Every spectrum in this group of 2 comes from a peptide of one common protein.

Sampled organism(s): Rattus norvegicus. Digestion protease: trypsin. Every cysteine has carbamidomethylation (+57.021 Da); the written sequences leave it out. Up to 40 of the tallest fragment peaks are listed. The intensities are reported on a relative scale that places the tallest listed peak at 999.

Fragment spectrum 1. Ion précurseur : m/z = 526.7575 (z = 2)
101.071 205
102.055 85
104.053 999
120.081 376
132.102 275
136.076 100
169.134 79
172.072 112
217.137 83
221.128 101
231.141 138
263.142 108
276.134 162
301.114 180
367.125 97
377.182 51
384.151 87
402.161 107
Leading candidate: NGETFQLML, 0.99
Fragment annotation: 132.102: y1; 263.142: y2; 172.072: b2; 301.114: b3; 402.161: b4; 384.151: b4-18; 276.134: internal FQ; 377.182: internal TFQ; 101.071: imm Q; 102.055: imm E; 104.053: imm M; 120.081: imm F

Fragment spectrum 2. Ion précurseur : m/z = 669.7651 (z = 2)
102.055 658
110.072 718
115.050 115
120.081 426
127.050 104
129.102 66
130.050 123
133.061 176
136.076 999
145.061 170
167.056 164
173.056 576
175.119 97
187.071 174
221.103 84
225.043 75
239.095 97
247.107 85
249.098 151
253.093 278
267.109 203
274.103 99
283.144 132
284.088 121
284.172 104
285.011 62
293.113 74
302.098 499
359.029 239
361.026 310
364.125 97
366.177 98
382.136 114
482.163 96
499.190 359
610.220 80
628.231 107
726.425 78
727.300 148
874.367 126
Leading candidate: DGEYFVEHDGGN, 0.99
Fragment annotation: 133.061: y1; 247.107: y3; 499.190: y5; 628.231: y6; 727.300: y7; 874.367: y8; 173.056: b2; 302.098: b3; 115.050: y1-18; 482.163: y5-17; 610.220: y6-18; 284.088: b3-18; 145.061: a2; 274.103: a3; 187.071: internal GE; 249.098: internal EH-18; 253.093: internal HD; 267.109: internal EH; 293.113: internal EY; 364.125: internal EHD-18; 366.177: internal VEH; 382.136: internal EHD; 102.055: imm E; 110.072: imm H; 120.081: imm F; 136.076: imm Y

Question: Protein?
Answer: RCG31930 (Mup4, A0A8I6A4R9).

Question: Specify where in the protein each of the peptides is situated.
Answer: DGEYFVEHDGGN (96-107), NGETFQLML (129-137).

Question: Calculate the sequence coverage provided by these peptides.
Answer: The covered part amounts to 21 of 181 residues (12%).